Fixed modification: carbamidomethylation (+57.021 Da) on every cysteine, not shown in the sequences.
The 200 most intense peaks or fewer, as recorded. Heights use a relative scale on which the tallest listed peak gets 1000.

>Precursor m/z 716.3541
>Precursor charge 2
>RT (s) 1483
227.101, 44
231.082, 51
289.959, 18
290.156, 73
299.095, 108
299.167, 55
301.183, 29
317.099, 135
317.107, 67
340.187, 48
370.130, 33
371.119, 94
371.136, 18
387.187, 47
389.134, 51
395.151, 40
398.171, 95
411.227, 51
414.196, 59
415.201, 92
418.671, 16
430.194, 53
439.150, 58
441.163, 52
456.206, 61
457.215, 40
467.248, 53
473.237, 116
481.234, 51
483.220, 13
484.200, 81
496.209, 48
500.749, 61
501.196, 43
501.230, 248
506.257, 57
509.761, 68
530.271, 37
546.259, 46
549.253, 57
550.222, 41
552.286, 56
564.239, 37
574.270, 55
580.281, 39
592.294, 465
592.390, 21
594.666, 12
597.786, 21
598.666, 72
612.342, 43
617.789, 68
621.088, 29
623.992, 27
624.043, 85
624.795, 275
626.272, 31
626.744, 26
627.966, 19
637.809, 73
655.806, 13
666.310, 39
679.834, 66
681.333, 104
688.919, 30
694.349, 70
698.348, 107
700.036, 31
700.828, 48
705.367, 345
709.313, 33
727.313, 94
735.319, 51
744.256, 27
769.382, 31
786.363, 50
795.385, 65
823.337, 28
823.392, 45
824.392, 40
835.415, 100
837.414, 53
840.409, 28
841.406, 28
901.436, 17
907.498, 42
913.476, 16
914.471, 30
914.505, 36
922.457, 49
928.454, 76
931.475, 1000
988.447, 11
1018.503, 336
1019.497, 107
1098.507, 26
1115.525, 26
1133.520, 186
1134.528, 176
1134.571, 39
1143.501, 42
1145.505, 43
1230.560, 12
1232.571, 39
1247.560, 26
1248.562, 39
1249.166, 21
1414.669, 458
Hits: {"ALNDSPEISEQTK": "99%"}
Formula: C59H98N16O25
Monoisotopic mass: 1430.6889 Da
Intensity explained: 48%
Backbone bonds with an ion: 6 of 12
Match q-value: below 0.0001
Neutral mass: 1430.694 Da
Order not fixed by the main ion series: A1-L2, P6-E7, S9-K13
Annotated peaks: internal-PE (227.10), internal-NDS-H2O (299.10), b3 (299.17), internal-NDS (317.11), internal-PEI (340.19), b4 (414.20), internal-LNDS (430.19), a5 (473.24), b5-H2O (483.22), b5-NH3 (484.20), y9-H2O++ (500.75), b5 (501.23), y9++ (509.76), y5-H2O (574.27), b6-H2O (580.28), y5 (592.29), y6 (705.37), b7-H2O (709.31), b7 (727.31), b8-NH3 (823.39), b8-NH3 iso1 (824.39), b8 (840.41), b8 iso1 (841.41), y8-H2O (913.48), y8 (931.48), y9 (1018.50), y10-H2O (1115.53), y10 (1133.52), y10 iso1 (1134.53), y11-NH3 (1230.56), y11 (1247.56), y11 iso1 (1248.56)

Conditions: The sample derives from Flavobacterium johnsoniae. The sample: medium: CYE medium. The proteins were cleaved with trypsin. For these measurements the instrument was timsTOF Pro.